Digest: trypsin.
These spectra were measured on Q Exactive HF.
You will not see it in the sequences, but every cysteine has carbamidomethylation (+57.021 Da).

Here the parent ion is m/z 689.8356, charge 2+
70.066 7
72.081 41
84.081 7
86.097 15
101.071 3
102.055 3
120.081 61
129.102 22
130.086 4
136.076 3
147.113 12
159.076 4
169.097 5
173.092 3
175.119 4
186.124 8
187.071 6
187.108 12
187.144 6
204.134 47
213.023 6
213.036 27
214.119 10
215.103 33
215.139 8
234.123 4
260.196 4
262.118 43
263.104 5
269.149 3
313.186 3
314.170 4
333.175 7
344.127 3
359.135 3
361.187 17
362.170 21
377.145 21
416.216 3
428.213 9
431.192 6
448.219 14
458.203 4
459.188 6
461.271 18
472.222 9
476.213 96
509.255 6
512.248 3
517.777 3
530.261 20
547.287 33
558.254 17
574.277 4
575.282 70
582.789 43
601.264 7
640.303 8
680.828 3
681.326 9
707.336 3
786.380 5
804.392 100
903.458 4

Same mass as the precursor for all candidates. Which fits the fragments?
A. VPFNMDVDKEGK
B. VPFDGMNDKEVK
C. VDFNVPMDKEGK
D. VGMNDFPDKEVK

C. Matching the b and y ions to the spectrum gives 5 for A, 2 for B, 14 for C and 2 for D.

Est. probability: 99%
Interpreted peaks: immonium P 70.07; immonium V 72.08; immonium K-NH3 84.08; immonium E 102.06; immonium F 120.08; y1-H2O+ 129.10; y1-NH3+ 130.09; y1+ 147.11; internal-EG-CO 159.08; y2-H2O+ 186.12; internal-EG 187.07; a2+ 187.11; y2+ 204.13; internal-NV 214.12; b2+ 215.10; internal-FN-CO 234.12; internal-FN 262.12; internal-DF 263.10; y3+ 333.18; internal-PMD 344.13; internal-FNV 361.19; b3+ 362.17; internal-DFN 377.15; a4+ 448.22; b4-H2O+ 458.20; b4-NH3+ 459.19; y4+ 461.27; internal-PMDK 472.22; b4+ 476.21; y9++ 509.26; a5+ 547.29; b5-NH3+ 558.25; y10-NH3++ 574.28; b5+ 575.28; y10++ 582.79; internal-PMDKE 601.26; y11++ 640.30; precursor-H2O++ 680.83; precursor-NH3++ 681.33; y6+ 707.34; y7-H2O+ 786.38; y7+ 804.39; y8+ 903.46